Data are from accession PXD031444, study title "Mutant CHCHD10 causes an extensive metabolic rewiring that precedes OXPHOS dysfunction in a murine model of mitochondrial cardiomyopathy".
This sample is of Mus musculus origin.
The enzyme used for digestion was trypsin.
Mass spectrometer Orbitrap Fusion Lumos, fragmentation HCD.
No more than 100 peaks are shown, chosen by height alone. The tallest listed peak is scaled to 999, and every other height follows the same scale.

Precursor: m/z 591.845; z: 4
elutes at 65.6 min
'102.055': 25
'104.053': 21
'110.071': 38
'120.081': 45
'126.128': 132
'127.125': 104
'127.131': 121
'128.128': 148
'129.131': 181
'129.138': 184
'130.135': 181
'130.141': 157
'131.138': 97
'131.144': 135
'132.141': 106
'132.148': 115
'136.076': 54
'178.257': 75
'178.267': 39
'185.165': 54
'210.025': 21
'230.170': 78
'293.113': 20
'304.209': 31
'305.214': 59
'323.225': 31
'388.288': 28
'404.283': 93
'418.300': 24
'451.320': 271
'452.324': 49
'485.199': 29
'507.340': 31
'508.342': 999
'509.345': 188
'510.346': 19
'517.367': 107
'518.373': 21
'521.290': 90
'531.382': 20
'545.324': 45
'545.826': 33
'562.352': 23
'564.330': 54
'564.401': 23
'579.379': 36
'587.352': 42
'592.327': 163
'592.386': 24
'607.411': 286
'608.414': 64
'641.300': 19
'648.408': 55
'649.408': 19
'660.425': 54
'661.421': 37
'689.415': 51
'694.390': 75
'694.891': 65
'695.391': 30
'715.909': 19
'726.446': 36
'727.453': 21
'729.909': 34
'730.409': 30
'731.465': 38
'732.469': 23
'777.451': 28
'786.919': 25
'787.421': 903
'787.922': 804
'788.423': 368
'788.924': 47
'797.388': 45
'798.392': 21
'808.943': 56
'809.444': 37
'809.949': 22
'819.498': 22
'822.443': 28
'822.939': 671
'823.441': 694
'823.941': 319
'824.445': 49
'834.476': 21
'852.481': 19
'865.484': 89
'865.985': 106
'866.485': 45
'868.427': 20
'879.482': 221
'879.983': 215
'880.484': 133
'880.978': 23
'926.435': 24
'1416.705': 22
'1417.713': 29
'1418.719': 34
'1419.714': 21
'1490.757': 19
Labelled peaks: y1+ (451.320) | y2+ (508.342) | y3+ (607.411) | y3++ (304.209) | b1+ (404.283) | b2+ (517.367) | b3+ (648.408) | b4+ (777.451) | b5+ (834.476) | b7++ (545.324) | b10++ (694.390) | b11++ (729.909) | b12++ (787.421) | b13++ (822.939) | b14++ (879.482) | internal PSNAD (485.199) | imm(E) (102.055) | imm(M) (104.053) | tag ion (305.214) | reporter (126.128) | reporter (127.125) | reporter (127.131) | reporter (128.128) | reporter (129.131) | reporter (129.138) | reporter (130.135) | reporter (130.141) | reporter (131.138) | reporter (131.144) | reporter (132.141) | reporter (132.148) | y1+ isotope (452.324) | y2+ isotope (509.345) | y2+ 2nd isotope (510.346) | b2+ isotope (518.373) | b7++ isotope (545.826) | y3+ isotope (608.414) | b3+ isotope (649.408) | b10++ isotope (694.891) | b10++ 2nd isotope (695.391) | b11++ isotope (730.409) | b12++ isotope (787.922) | b12++ 2nd isotope (788.423) | b12++ 3rd isotope (788.924) | b13++ isotope (823.441) | b13++ 2nd isotope (823.941) | b13++ 3rd isotope (824.445) | b14++ isotope (879.983) | b14++ 2nd isotope (880.484) | b14++ 3rd isotope (880.978)
Proposed peptide: (tmtpro)-VLMEGVRPSNADALVGK(tmtpro) (99%)
Molecular formula: C91[13C]14H180N24[15N]4O30S | Calculated monoisotopic mass: 2363.3492 Da | Explained intensity: 82% | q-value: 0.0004 | Protein's organism: Mus musculus